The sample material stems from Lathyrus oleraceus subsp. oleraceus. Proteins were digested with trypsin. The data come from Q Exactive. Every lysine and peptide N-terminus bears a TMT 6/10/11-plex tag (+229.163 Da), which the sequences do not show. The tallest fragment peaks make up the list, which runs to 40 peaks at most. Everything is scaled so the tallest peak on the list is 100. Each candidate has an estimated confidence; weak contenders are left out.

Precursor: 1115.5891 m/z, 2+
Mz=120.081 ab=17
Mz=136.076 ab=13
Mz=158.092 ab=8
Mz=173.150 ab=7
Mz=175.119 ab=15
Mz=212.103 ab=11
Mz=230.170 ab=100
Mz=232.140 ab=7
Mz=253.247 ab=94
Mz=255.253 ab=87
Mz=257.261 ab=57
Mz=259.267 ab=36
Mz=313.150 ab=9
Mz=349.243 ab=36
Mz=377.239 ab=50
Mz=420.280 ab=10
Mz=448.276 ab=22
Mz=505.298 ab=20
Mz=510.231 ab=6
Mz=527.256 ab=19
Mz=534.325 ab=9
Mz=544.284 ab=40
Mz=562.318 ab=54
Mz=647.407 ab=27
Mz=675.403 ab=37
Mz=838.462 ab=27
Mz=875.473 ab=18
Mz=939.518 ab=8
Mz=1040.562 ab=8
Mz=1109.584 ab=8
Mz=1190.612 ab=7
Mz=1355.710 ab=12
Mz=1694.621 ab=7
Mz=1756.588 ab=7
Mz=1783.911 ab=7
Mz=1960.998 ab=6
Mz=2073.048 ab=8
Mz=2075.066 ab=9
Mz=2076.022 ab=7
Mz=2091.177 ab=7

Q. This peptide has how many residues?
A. The peptide is 19 residues long.

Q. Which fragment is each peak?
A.
| m/z | ion |
|---|---|
| 120.08 | Imm-F |
| 136.08 | Imm-Y |
| 158.09 | y1-NH3 |
| 175.12 | y1 |
| 212.10 | int PN |
| 230.17 | cleaved tag |
| 232.14 | y2 |
| 313.15 | int PNT |
| 349.24 | a1 |
| 377.24 | b1 |
| 420.28 | a2 |
| 448.28 | b2 |
| 505.30 | b3 |
| 527.26 | y5-NH3 |
| 534.33 | a4 |
| 544.28 | y5 |
| 562.32 | b4 |
| 647.41 | a5 |
| 675.40 | b5 |
| 838.46 | b6 |
| 875.47 | y8 |
| 939.52 | b7 |
| 1040.56 | b8 |
| 1109.58 | b9-H2O |
| 1190.61 | y11 |
| 1355.71 | b11 |

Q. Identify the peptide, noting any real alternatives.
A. FAGGLYTTSVEAFIPNTGR
Confidence: 99%
Other contenders: none close

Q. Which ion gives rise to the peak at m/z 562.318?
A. m/z 562.318 is labelled b4, which refers to the first 4 residues (FAGG), charge 1+.

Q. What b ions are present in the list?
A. b1, b2, b3, b4, b5, b6, b7, b8 and b11.

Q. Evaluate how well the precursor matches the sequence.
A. The calculated value is m/z 1115.5889, and the resulting error is +0.2 ppm.